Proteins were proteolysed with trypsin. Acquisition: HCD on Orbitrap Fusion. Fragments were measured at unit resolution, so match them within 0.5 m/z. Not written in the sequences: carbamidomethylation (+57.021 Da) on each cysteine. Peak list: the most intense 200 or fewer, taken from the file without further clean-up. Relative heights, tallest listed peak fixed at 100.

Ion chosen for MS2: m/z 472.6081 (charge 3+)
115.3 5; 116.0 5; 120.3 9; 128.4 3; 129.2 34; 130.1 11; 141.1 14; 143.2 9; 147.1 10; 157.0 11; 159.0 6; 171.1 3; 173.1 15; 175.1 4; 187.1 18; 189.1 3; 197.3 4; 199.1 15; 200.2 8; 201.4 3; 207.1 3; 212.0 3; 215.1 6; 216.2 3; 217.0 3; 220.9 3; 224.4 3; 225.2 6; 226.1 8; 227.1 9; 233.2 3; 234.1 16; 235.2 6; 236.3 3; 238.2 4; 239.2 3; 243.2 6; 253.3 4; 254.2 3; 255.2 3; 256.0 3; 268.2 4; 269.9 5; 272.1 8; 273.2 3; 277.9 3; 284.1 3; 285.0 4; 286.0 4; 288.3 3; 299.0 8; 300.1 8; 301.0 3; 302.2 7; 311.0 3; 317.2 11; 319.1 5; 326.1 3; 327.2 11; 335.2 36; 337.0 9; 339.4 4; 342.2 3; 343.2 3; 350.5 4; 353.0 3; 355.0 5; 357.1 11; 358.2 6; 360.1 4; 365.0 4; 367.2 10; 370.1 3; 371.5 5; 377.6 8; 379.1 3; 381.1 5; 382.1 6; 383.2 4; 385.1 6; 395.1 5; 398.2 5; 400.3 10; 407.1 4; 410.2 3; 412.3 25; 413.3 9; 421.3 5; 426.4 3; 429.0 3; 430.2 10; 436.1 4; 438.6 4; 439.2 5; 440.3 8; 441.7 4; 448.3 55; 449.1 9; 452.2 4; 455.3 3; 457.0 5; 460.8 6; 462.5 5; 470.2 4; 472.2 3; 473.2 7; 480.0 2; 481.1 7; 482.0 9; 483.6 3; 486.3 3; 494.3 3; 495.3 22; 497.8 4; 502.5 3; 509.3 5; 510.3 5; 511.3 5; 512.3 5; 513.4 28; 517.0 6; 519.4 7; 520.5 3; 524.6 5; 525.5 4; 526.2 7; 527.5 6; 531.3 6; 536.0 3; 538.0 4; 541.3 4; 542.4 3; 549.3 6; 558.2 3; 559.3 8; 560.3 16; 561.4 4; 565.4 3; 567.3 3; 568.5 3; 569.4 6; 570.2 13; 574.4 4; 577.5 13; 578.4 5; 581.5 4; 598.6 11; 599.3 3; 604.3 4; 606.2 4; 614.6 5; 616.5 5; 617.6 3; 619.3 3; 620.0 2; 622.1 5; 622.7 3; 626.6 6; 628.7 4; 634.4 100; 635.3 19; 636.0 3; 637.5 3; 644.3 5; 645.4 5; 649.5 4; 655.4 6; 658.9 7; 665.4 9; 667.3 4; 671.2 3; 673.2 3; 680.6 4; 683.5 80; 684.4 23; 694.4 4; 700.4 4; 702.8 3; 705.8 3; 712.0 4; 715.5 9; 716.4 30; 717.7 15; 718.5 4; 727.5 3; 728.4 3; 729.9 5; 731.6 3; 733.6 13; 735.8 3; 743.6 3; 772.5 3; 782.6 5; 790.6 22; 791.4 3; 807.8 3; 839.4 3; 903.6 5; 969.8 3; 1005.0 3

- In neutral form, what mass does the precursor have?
  It comes to 1414.802 Da, via (m/z − 1.00728) × 3.

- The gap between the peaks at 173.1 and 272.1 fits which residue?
  The residue mass of valine (V) is 99.1, which matches the gap of 99.0.

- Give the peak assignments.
  147.1 -> y1 +K, 234.1 -> y2 +S, 335.2 -> y3 +T, 448.3 -> y4 +L, 634.4 -> y6 +GE, 733.6 -> y7 +V, 367.2 -> y7^2+, 790.6 -> y8 +G, 173.1 -> b2 +DG, 272.1 -> b3 +V, 400.3 -> b4 +K, 513.4 -> b5 +L, 683.5 -> b7 +LG, 782.6 -> b8 +V, 129.2 -> y1-H2O, 317.2 -> y3-H2O, 559.3 -> y5-H2O, 560.3 -> y5-NH3, 716.4 -> y7-NH3, 495.3 -> b5-H2O, 449.1 -> y4 13C, 561.4 -> y5-NH3 13C, 684.4 -> b7 13C, 791.4 -> y8 13C

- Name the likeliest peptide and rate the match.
  - DGVKLLGVGELTSK: very high, 99%

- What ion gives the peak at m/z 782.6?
  At m/z 782.6 the ion is b8, which denotes the first 8 residues (DGVKLLGV), charge 1+.

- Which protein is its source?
  Large ribosomal subunit protein uL15 (rplO, A9W4S1), residues 112 to 125.